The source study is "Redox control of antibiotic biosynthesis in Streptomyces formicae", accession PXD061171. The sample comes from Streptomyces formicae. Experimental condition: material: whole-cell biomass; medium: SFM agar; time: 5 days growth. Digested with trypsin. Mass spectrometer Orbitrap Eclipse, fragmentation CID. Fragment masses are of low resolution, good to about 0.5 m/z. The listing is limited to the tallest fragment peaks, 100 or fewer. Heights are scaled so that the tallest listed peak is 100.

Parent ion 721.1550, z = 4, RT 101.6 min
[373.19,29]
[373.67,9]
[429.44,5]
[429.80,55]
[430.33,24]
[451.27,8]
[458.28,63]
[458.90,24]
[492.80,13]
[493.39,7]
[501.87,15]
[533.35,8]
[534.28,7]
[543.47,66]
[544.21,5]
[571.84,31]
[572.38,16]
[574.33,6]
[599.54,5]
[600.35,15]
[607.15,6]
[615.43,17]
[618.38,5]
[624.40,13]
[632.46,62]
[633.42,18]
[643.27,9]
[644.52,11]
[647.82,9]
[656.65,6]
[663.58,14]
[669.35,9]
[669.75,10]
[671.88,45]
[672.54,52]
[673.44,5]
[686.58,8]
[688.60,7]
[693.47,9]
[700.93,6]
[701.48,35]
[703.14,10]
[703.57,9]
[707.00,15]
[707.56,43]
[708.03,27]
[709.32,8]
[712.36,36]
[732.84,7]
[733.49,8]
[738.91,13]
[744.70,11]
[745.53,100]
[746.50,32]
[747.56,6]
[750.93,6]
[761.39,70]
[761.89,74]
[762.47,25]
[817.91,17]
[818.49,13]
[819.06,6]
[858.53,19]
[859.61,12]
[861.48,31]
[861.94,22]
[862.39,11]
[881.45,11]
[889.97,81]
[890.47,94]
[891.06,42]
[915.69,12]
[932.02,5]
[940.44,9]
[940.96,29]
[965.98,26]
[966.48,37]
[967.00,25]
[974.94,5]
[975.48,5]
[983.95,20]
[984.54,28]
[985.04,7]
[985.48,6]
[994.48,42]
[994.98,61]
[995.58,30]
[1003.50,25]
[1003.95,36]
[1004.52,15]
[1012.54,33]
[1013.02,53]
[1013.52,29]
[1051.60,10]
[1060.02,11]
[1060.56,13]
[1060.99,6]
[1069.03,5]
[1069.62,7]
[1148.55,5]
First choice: [TMTpro]-DIVILGSTGSIGTQAIDLVLSHPDR (0.99)
Modified residues: a TMTpro tag on the N-terminus | Monoisotopic mass: 2880.5881 Da | Mass error: +1.0 ppm | Explained intensity: 26% | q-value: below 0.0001 | Order not fixed by the main ion series: D1-I2, T13-Q14, A15-I16, D17-R25
Peak annotations: 533.35 is b_2 | 618.38 is y_11++ | 632.46 is b_3 | 633.42 is b_3 isotope | 709.32 is b_12++ | 732.84 is y_13++ | 745.53 is b_4 | 746.50 is b_4 isotope | 761.89 is y_14++ | 817.91 is y_15++ | 858.53 is b_5 | 861.48 is y_16++ | 890.47 is y_17++ | 915.69 is b_6 | 940.44 is y_18++ | 983.95 is y_19++ | 1013.02 is y_20++ | 1051.60 is y_9 | 1069.03 is y_21++